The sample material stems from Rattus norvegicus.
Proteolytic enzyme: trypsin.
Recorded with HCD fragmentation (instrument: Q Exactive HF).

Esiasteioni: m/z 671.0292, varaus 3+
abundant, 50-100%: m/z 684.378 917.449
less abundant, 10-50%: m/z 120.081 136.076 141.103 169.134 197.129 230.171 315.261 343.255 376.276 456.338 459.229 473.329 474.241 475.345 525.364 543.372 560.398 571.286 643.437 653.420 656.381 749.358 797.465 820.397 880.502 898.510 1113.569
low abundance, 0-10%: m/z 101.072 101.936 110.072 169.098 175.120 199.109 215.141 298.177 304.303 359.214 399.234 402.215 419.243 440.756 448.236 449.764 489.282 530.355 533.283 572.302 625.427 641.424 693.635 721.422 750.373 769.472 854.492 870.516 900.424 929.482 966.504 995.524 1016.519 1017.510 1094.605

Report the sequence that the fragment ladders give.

The 3+ precursor at m/z 671.0292 corresponds to a neutral mass of 2010.066 Da.

y series, read from the C-terminus, starting from water plus a proton (19.018):
y1 175.120: +156.102 = R
y3 419.243: +244.123 = possibly F + P, or L/I + M
y4 533.283: +114.040 = N
y6 749.358: +216.075 = possibly D + T, or E + S
y7 820.397: +71.039 = A
y8 917.449: +97.052 = P
y9 1016.519: +99.070 = V
y10 1113.569: +97.050 = P
Spacing between the final y ion and MH+: 897.50 = a gap (residues unknown)

With a proton (1.007) as the starting point, the b ladder from the N-terminus reads:
b1 359.214: +358.207 = E with the terminal +229.16
b2 474.241: +115.027 = D
b4 684.378: +210.137 = possibly L/I + P
b5 797.465: +113.087 = L/I
b6 898.510: +101.045 = T

That gives [+229.1629]-ED<gap 210.137>LTPVPA<gap 216.075>N<gap 244.123>R; these steps do not settle the rest. Each L may be isoleucine.

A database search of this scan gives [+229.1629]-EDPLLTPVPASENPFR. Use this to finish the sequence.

- PL: calculated 210.137, observed 210.137
- SE: calculated 216.075, observed 216.075
- PF: calculated 244.121, observed 244.123
Its calculated mass is 2010.062 Da, and the precursor gives 2010.066.

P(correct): 0.99
Fragment annotation: imm. F 120.081 | internal PA-CO 141.103 | internal PA 169.098 | internal PV-CO 169.134 | y1 175.120 | internal PV 197.129 | internal TP 199.109 | internal LT 215.141 | tag ion 230.171 | internal TPV 298.177 | b1 359.214 | y3-NH3 402.215 | y3 419.243 | y8²⁺ 459.229 | b2 474.241 | y4 533.283 | a4 656.381 | b4 684.378 | y6 749.358 | a5 769.472 | b5 797.465 | y7 820.397 | a6 870.516 | b6-H2O 880.502 | b6 898.510 | y8-NH3 900.424 | y8 917.449 | y9 1016.519 | y10 1113.569